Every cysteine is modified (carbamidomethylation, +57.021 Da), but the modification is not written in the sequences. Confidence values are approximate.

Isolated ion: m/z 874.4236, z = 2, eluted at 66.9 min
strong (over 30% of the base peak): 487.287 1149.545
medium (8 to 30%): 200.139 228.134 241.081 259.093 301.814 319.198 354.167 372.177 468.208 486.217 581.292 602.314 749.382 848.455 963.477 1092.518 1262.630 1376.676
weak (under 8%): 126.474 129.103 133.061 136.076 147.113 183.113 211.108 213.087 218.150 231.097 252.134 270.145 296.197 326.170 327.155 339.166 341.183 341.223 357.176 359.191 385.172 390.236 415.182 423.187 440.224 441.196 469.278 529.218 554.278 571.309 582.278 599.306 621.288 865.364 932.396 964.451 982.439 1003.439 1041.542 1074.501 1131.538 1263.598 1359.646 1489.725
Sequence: EELNLGEDVFDPATAK - firm, 99%
Elemental formula: C76H118N18O29 | Theoretical neutral mass: 1746.8312 Da | Matched intensity: 89% | Backbone bonds with an ion: 14 of 15 | Protein's organism: Sordaria macrospora | Order not shown by the fragments: none
Peak assignments: y1-18 at 129.103; y1 at 147.113; y2-18 at 200.139; internal-DP at 213.087; y2 at 218.150; internal-LN at 228.134; a2 at 231.097; b2-18 at 241.081; internal-PAT-18 at 252.134; b2 at 259.093; internal-PAT at 270.145; y3 at 319.198; internal-ELN-18 at 339.166; internal-PATA at 341.183; b3-18 at 354.167; internal-ELN at 357.176; b3 at 372.177; internal-DPAT at 385.172; y4 at 390.236; internal-LGED at 415.182; b4-18 at 468.208; y5-18 at 469.278; b4 at 486.217; y5 at 487.287; a5 at 571.309; b5-18 at 581.292; b5-17 at 582.278; b5 at 599.306; y6 at 602.314; y7 at 749.382; y8 at 848.455; y9 at 963.477; b9-17 at 982.439; y10-18 at 1074.501; y10 at 1092.518; y11-18 at 1131.538; y11 at 1149.545; y12 at 1262.630; y13-17 at 1359.646; y13 at 1376.676

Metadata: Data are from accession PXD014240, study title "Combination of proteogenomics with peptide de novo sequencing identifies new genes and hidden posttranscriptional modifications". Source organism: Sordaria macrospora. Conditions of this sample: strain: R19027 (wild type); genotype: wild type; genome: PRJNA391581; material: mycelium; time: 7 days; medium: BMM liquid medium; method: trypsin digestion, pH 8. Digestion was done with trypsin.